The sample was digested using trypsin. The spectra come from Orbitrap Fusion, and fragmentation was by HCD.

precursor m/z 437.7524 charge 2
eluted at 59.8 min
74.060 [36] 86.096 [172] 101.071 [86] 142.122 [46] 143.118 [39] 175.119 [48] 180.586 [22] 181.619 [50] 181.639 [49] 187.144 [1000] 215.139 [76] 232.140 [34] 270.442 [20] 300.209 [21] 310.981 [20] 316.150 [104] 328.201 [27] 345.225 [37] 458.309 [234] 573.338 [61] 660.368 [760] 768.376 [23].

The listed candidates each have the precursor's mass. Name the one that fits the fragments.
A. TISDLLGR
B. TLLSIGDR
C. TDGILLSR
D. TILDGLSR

Choose A, TISDLLGR. Ion matches (b and y): 7 for A, 3 for B, 1 for C and 3 for D.

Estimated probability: 99%
What each peak is: a1+ 74.060; imm L/I 86.096; y1+ 175.119; a2+ 187.144; b2+ 215.139; y2+ 232.140; int. ISD 316.150; y3-NH3+ 328.201; y3+ 345.225; y4+ 458.309; y5+ 573.338; y6+ 660.368